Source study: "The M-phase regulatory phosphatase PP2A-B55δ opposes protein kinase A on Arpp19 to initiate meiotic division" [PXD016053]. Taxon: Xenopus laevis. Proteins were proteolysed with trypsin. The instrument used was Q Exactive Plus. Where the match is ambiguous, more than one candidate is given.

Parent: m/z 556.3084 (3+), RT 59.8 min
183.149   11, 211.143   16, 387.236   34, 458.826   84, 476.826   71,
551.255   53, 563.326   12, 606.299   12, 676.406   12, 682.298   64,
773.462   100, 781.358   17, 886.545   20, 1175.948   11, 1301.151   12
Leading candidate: HLADNMVLPLIQFR, fairly confident
Modifications: none; Molecular formula: C76H123N21O19S; Calculated mass: 1665.9025 Da; Mass error: +0.5 ppm; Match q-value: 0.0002; Observed mass: 1665.903 Da; Residues the ladder does not order: H1-N5, I11-R14
Annotation:
773.46,y6
682.30,b6
551.26,b5
387.24,y6++
886.55,y7
781.36,b7
211.14,internal LP
676.41,y5
563.33,y4
183.15,internal LP-CO